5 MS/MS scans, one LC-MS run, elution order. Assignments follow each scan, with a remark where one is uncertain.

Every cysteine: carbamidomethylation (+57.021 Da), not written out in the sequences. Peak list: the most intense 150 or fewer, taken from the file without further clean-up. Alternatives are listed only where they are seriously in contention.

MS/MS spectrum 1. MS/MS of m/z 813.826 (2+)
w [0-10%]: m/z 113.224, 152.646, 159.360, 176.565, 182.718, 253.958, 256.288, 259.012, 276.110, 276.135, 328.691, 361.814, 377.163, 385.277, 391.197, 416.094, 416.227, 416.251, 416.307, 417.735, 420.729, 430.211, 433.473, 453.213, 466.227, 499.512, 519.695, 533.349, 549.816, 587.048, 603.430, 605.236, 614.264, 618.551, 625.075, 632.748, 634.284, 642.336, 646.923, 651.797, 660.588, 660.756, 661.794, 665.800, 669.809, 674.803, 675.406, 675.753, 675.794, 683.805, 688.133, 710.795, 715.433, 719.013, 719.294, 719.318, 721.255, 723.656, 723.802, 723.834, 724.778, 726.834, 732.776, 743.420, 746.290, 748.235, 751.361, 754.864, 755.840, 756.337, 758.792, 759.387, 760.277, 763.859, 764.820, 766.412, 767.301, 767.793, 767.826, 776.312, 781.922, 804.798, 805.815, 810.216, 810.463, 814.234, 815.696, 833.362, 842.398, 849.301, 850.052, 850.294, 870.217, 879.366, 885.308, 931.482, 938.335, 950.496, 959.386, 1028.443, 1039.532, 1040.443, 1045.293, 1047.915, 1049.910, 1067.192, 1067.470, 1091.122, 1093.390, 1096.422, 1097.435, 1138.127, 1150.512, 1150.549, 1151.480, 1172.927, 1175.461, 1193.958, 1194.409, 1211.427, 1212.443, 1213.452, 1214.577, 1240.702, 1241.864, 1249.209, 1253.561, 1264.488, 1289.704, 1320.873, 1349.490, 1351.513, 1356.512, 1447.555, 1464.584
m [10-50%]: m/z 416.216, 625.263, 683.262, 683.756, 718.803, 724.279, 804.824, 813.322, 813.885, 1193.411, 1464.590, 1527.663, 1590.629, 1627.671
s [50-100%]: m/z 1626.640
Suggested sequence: QFSTAS(ph)DHEQPGVSG, probability 0.75; alternatively QFST(ph)ASDHEQPGVSG, probability 0.20
Localization is not certain.
Organism: Homo sapiens
Precursor neutral mass: 1625.637 Da
Matched peaks for the leading candidate:
parent+: 1626.64
y5+: 416.22
b13-NH3++: 724.28
parent-H2O++: 804.82
b12++: 683.26
b14++: 776.31
b14-NH3++: 767.79
y13+: 1351.51
b2+: 276.14
y12++: 632.75
y12+: 1264.49
b13-H3PO4++: 683.81
b14-H2O++: 767.30
b13+: 1464.58
b13-NH3+: 1447.56
b13-NH3++ 13C: 724.78

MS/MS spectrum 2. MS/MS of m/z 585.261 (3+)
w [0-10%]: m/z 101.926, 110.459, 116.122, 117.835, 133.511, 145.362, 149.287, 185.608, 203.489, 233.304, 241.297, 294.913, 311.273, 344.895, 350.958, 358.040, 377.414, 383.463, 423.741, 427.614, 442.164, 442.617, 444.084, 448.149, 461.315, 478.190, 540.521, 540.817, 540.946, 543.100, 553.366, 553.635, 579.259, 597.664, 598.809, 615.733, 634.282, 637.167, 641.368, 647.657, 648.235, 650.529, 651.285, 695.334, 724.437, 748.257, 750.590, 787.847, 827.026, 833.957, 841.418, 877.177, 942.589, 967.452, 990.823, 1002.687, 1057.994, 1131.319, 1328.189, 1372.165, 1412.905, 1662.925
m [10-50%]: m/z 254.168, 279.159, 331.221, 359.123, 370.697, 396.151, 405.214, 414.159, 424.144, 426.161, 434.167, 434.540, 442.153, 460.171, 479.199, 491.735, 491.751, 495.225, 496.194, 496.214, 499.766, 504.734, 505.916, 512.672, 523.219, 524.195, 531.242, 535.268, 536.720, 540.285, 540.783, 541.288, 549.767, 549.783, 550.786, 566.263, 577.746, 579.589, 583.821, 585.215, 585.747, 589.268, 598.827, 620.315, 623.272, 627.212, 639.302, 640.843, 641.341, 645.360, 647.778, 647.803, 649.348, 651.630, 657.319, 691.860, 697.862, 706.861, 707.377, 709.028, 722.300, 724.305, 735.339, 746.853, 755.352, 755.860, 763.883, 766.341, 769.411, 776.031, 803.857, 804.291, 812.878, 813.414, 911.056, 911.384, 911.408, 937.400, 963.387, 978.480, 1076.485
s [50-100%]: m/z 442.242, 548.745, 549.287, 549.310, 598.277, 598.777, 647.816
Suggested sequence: EDNTVVDIGSS(ph)PERR, probability 0.80; alternatively EDNTVVDIGS(ph)SPERR, probability 0.20
Localization is not certain.
Organism: Homo sapiens
Precursor neutral mass: 1752.761 Da
Matched peaks for the leading candidate:
y9++: 548.75
y10++: 598.28
y11++: 647.82
y10++ 13C: 598.78
y8-H3PO4++: 442.24
y10-H3PO4++: 549.29
y14++: 812.88
y12-H3PO4++: 649.35
b4-H2O+: 442.15
y11-H3PO4++: 598.83
y10-H2O++: 589.27
y13-NH3++: 746.85
b4+: 460.17
y4++: 279.16
y13++ 13C: 755.86
b3+: 359.12
y2+: 331.22
y11-NH3++: 639.30
y13++: 755.35
y9-H3PO4++: 499.77
y14-H2O++: 803.86
y14-H3PO4++: 763.88
y5+: 724.31
parent-NH3+++: 579.59
y4-NH3+: 540.29
parent-H2O+++: 579.26

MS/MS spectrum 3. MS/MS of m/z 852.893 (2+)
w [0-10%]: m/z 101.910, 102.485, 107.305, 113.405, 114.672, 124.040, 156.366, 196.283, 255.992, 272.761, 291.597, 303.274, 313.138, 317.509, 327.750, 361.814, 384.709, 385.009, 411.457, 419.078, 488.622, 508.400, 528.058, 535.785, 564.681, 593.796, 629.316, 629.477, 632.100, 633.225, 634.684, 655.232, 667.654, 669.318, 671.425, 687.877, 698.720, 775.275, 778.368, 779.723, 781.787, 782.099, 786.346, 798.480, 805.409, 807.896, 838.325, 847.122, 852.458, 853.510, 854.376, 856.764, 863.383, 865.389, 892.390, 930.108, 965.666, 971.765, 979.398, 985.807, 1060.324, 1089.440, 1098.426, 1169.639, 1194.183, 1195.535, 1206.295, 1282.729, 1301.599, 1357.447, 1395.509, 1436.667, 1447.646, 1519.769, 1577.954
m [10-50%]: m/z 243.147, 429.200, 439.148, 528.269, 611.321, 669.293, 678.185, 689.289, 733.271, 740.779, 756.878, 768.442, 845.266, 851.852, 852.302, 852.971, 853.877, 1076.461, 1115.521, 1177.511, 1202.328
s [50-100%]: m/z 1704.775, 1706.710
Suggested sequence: LEGEVTPNSLSTSY(ph)K, probability 0.75; alternatively LEGEVTPNSLS(ph)TSYK, probability 0.05; alternatively LEGEVTPNSLSTS(ph)YK, probability 0.05
Localization is not certain.
Organism: Homo sapiens
Precursor neutral mass: 1703.771 Da
Matched peaks for the leading candidate:
parent+: 1704.78
y9+: 1076.46
b5+: 528.27
y10+: 1177.51
b4+: 429.20
b6+: 629.32
y8+: 979.40

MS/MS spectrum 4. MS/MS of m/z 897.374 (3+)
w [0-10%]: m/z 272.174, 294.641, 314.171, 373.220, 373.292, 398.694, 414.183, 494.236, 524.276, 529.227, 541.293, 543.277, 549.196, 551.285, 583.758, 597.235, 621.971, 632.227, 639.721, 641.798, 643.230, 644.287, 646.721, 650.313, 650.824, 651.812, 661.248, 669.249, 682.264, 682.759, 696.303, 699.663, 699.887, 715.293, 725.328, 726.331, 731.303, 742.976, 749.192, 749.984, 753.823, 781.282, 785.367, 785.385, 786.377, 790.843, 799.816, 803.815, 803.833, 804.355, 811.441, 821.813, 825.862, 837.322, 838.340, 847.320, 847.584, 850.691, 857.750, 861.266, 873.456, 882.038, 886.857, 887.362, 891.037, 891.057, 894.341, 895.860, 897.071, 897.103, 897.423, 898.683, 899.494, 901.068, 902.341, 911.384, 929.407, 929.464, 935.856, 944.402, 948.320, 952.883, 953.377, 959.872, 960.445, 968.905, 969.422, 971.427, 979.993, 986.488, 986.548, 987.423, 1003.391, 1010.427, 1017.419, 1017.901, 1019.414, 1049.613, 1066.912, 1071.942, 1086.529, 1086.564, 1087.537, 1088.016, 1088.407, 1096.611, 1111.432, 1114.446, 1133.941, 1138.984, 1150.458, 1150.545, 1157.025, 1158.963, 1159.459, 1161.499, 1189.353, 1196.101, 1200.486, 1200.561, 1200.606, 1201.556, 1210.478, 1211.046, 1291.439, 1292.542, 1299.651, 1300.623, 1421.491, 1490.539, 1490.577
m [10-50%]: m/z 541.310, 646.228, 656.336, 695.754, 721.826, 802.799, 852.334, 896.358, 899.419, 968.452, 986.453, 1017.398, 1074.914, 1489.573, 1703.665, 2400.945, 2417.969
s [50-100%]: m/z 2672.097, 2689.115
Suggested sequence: YDS(ph)DGDKSDDLVVDVSNEDPATPR selected as M+1, probability 0.90
Elemental formula: C107H166N29O50P
Precursor neutral mass: 2689.100 Da (M+1 peak)
Matched peaks:
parent+: 2689.12
y5+: 541.31
b15+: 1703.67
b14++: 802.80
y9+: 986.45
y6+: 656.34
b13+: 1489.57
b12++: 695.75
b22+: 2417.97
b15++: 852.33
b19++: 1074.91
y8+: 899.42
b22-NH3+: 2400.95
b11++: 646.23
b18++: 1017.40
y9-H2O+: 968.45
y7+: 785.39
b18++ 13C: 1017.90
y2+: 272.17
y3+: 373.22
b21++ 13C: 1159.46
y11+ 13C: 1201.56
y12++: 650.31
b13-H3PO4++: 696.30
y11+: 1200.56
b14-H3PO4++: 753.82
y9-NH3+: 969.42
b11-H3PO4++: 597.24
b17++ 13C: 953.38
parent-H2O+++: 891.04
b7+: 861.27
b16-H2O++ 13C: 887.36
y22-H3PO4++: 1157.03
b16-H2O++: 886.86
int. VVD: 314.17
b12-H3PO4+: 1292.54
b22-H2O++: 1200.49
y5-NH3+: 524.28
b11+: 1291.44
b20-H2O++: 1114.45
b21++: 1158.96
y12-NH3++: 641.80
b13+ 13C: 1490.58
b21-NH3++: 1150.46
b17++: 952.88

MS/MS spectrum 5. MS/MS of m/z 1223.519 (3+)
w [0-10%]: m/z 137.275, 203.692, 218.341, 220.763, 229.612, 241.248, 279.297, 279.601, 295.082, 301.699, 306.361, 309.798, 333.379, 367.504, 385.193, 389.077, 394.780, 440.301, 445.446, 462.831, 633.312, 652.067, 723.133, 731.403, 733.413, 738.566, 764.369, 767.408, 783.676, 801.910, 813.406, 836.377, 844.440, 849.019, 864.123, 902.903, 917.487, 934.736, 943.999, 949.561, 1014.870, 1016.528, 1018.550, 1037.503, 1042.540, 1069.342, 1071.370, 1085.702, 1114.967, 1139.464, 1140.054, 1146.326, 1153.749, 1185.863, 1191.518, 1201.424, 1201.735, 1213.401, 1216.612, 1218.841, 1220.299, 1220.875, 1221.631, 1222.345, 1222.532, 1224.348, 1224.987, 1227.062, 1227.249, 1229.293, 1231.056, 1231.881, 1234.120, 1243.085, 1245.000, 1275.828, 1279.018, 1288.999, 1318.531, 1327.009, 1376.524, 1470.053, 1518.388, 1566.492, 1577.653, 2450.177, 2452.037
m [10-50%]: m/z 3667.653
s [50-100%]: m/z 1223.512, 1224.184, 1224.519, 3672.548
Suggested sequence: AALLAQYADVTDEEDEADEKDDS(ph)GATTMNIGSDK, probability 0.40; alternatively AALLAQYADVT(ph)DEEDEADEKDDSGATTMNIGSDK, probability 0.10; alternatively AALLAQYADVTDEEDEADEKDDSGAT(ph)TMNIGSDK, probability 0.05
Localization is not certain.
Precursor neutral mass: 3667.535 Da
Matched peaks for the leading candidate:
parent+++: 1223.51
y13+: 1376.52
y24++: 1327.01
y10+: 1037.50
y6+: 633.31
b23-H2O++: 1279.02
b7+: 731.40
b10+: 1016.53
b9+: 917.49
y7+: 764.37

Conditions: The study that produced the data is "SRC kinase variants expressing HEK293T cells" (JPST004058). Taxonomy: Homo sapiens. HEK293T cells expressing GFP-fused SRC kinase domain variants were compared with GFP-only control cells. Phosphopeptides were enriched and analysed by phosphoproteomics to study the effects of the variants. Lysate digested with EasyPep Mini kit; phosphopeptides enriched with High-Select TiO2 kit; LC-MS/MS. For digestion, trypsin was used.